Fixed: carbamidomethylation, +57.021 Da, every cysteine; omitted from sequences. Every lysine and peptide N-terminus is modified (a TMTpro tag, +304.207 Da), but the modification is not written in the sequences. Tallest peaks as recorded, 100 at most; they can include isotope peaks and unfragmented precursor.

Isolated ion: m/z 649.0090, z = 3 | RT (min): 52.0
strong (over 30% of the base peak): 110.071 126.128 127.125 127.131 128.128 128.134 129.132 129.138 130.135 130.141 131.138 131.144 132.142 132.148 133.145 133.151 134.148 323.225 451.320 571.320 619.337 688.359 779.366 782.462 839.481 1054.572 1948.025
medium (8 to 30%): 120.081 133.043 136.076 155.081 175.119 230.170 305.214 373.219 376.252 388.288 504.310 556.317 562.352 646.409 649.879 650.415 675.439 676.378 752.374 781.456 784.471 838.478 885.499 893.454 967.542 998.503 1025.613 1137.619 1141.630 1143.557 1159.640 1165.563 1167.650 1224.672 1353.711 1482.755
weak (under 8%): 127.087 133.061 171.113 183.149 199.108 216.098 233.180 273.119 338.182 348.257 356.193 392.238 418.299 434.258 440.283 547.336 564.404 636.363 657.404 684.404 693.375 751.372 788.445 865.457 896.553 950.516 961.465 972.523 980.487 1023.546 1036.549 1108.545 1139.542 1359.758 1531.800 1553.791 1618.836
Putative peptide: AQDCISQGPLPTPTR
Certainty: 99%
Theoretical neutral mass: 1944.0060 Da
Precursor error: -0.4 ppm
Share of listed intensity explained: 67%
Cleavages seen: 10 of 14
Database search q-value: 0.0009
Precursor neutral mass: 1944.005 Da
Order taken from the database: I5-Q7, P11-T12, P13-T14
Ions assigned: y1 175.119 | y3 373.219 | y5 571.320 | y6 684.404 | y7 781.456 | y8 838.478 | b1 376.252 | b2 504.310 | b3 619.337 | b4 779.366 | y3-NH3 356.193 | y10-NH3 1036.549 | b6-H2O 961.465 | a1 348.257 | a4 751.372 | internal-SQG 273.119 | imm(C(cam)) 133.043 | tag ion 305.214 | reporter 126.128 | reporter 127.125 | reporter 127.131 | reporter 128.128 | reporter 128.134 | reporter 129.132 | reporter 129.138 | reporter 130.135 | reporter 130.141 | reporter 131.138 | reporter 131.144 | reporter 132.142 | reporter 132.148 | reporter 133.145 | reporter 133.151 | reporter 134.148

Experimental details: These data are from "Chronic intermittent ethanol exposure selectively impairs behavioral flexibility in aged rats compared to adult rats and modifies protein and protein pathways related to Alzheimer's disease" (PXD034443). The sample was sourced from Rattus norvegicus. Sample details: material: hippocampus; time: young adult (8 weeks old at start); tmt mix: ethanol gavage and water gavage rats; fraction: 20. Proteins were subjected to digestion with trypsin. Measured on Q Exactive HF.